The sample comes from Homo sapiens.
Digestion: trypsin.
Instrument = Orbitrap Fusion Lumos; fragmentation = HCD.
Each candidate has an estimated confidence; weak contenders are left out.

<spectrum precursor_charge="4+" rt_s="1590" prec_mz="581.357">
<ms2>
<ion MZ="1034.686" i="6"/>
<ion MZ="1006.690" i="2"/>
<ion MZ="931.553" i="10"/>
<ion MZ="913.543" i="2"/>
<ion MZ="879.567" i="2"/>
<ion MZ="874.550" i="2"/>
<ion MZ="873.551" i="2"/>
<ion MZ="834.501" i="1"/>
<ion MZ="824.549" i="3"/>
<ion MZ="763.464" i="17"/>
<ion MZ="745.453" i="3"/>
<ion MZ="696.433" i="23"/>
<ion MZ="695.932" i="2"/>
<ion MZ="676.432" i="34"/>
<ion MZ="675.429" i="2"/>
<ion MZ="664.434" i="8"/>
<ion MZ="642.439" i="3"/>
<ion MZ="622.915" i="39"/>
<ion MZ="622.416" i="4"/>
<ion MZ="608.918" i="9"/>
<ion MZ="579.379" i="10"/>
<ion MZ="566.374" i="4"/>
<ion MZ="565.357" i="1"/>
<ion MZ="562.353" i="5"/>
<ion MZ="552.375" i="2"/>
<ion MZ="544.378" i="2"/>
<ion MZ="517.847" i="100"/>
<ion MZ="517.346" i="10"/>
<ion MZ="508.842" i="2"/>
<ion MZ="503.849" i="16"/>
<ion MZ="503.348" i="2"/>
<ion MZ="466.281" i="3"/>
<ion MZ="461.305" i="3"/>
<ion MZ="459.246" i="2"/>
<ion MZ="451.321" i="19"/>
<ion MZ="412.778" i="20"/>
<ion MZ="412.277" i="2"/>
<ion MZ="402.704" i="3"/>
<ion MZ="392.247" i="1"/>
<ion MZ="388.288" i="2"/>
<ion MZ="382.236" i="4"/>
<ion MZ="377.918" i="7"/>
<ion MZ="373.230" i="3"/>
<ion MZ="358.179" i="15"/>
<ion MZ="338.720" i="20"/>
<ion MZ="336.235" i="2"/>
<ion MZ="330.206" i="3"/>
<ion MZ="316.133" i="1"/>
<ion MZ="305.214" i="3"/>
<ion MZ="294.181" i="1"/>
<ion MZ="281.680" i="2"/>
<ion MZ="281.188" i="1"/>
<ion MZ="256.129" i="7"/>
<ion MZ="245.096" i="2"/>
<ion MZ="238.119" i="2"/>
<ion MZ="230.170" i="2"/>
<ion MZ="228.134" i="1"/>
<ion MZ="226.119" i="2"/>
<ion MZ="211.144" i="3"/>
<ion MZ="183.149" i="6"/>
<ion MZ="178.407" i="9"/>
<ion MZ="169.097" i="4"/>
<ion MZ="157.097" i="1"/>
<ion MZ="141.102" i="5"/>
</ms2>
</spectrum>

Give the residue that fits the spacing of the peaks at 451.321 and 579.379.
The interval measures 128.058 and matches glutamine (Q), residue mass 128.059.

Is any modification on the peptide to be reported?
Yes: a TMTpro tag on the N-terminus, a TMTpro tag on K2, oxidation on M7 and a TMTpro tag on K13.

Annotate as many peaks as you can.
y1+ 451.321, y2+ 579.379, y3+ 676.432, y3++ 338.720, y4+ 763.464, y4++ 382.236, y5+ 834.501, y6+ 931.553, y6++ 466.281, b1+ 392.247, b2+ 824.549, b2++ 412.778, b3++ 461.305, b4+ 1034.686, b4++ 517.847, b5++ 566.374, b6++ 622.915, b7++ 696.433, y2-NH3+ 562.353, y2-NH3++ 281.680, y3-NH3++ 330.206, y4-H2O+ 745.453, y4-H2O++ 373.230, y6-H2O+ 913.543, b4-H2O++ 508.842, a4+ 1006.690, prec-CH4SO++++ 565.357, PA-CO internal 141.102, PA internal 169.097, PI-CO internal 183.149, PI internal 211.144, PQ internal 226.119, PAS-H2O internal 238.119, M(+15.99)P internal 245.096, PAS internal 256.129, M(+15.99)PA internal 316.133, PIM(+15.99) internal 358.179, whole tag 305.214

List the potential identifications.
(+304.21)-SK(+304.21)PIPIM(+15.99)PASPQK(+304.21) [99%]